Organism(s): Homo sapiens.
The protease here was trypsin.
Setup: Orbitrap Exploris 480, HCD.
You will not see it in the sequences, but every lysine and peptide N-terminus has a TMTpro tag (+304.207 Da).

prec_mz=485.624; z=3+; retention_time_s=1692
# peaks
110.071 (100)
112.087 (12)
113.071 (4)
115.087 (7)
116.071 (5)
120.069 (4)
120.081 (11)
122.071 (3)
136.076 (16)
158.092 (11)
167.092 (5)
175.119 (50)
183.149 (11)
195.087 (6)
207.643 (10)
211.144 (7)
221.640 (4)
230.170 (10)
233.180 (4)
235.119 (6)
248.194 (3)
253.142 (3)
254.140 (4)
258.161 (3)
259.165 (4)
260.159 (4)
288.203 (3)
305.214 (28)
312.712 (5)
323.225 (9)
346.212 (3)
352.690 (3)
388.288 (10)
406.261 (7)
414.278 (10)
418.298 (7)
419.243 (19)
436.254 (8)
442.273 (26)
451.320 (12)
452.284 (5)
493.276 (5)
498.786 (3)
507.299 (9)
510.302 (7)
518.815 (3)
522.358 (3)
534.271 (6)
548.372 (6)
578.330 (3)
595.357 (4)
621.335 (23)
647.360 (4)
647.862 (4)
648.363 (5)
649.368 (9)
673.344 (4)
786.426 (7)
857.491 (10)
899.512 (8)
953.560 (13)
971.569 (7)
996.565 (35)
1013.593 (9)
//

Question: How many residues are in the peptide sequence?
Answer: It has 9 residues.

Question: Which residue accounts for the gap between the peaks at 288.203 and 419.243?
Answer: Subtraction gives 131.040, which matches the residue mass of methionine (M) (131.040).

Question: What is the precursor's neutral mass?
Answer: M = (m/z − 1.00728) × 3 = 1453.850 Da.

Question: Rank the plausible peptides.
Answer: HPLIRDMLR (99%)

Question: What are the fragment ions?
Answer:
110.071  H immonium
112.087  R-NH3 immonium
158.092  y1-NH3
175.119  y1
183.149  int PL-CO
211.144  int PL
221.640  b1++
288.203  y2
305.214  cleaved tag
414.278  a1
419.243  y3
442.273  b1
498.786  y8-NH3++
507.299  y8++
510.302  b6-NH3++
518.815  b6++
534.271  y4
595.357  int PLIRD
673.344  y5-NH3
786.426  y6-NH3
899.512  y7-NH3
996.565  y8-NH3
1013.593  y8

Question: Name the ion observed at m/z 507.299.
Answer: The ion y8++ gives the peak at m/z 507.299; it corresponds to the last 8 residues (PLIRDMLR), charge 2+.